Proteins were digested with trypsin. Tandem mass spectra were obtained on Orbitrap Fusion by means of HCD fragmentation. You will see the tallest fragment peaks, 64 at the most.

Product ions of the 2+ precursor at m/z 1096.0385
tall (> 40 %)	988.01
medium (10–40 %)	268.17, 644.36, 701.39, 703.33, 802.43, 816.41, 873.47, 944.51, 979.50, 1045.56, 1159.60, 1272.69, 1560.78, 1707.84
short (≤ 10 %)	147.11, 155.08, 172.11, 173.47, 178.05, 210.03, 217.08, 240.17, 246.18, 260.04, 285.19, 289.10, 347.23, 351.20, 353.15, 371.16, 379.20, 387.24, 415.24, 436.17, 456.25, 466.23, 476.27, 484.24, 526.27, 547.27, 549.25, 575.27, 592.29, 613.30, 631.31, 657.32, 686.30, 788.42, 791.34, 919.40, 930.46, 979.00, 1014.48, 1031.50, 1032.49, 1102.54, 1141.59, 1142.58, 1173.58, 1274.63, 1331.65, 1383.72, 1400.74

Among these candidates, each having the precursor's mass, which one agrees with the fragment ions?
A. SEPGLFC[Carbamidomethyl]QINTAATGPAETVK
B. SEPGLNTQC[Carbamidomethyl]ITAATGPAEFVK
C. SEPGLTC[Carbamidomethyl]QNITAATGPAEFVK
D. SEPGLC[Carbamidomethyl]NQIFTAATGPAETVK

It is A, SEPGLFC[Carbamidomethyl]QINTAATGPAETVK. Match counts for b and y ions: 23 for A, 7 for B, 7 for C and 15 for D.

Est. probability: 0.99
Ions assigned:
147.11 y1
155.08 int PG
217.08 b2
246.18 y2
268.17 int PGL
289.10 int C[Carbamidomethyl]Q
347.23 y3
353.15 b4-H2O
371.16 b4
415.24 int PGLF
436.17 int FC[Carbamidomethyl]Q
456.25 a5
466.23 b5-H2O
476.27 y4
484.24 b5
549.25 int LFC[Carbamidomethyl]Q
575.27 int PGLFC[Carbamidomethyl]
613.30 b6-H2O
631.31 b6
644.36 y6
701.39 y7
703.33 int PGLFC[Carbamidomethyl]Q
791.34 b7
802.43 y8
873.47 y9
919.40 b8
944.51 y10
979.00 y19-H2O++
979.50 y19-NH3++
988.01 y19++
1014.48 b9-H2O
1032.49 b9
1045.56 y11
1141.59 y12-H2O
1142.58 y12-NH3
1159.60 y12
1272.69 y13
1383.72 y14-NH3
1400.74 y14
1560.78 y15
1707.84 y16